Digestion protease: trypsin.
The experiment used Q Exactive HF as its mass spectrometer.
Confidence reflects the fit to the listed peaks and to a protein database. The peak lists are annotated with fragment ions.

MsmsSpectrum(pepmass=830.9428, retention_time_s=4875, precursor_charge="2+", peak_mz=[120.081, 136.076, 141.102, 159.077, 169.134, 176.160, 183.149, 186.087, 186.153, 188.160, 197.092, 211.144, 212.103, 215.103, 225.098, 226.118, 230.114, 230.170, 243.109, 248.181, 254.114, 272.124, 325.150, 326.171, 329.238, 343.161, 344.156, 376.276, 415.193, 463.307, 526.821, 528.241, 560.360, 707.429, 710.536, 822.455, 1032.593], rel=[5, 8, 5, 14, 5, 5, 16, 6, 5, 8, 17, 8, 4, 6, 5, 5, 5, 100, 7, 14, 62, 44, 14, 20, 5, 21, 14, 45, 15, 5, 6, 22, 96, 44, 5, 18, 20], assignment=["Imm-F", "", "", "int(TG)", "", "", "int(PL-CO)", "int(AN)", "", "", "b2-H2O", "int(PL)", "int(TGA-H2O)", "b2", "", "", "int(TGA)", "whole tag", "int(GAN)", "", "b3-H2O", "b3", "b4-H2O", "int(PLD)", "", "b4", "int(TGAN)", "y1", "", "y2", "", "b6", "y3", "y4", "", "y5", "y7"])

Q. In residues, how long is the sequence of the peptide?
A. 14 residues.

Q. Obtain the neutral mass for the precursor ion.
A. 1659.871 Da, from (m/z − 1.00728) × 2.

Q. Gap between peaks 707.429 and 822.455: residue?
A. Gap: 115.026 | Match: aspartate (D) | Residue mass: 115.027

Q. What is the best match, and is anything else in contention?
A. [Acetyl]-ATGANATPLDFPSK[TMT6plex] [0.99]

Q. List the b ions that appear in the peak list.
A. b2, b3, b4 and b6.

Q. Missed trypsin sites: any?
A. No missed cleavages.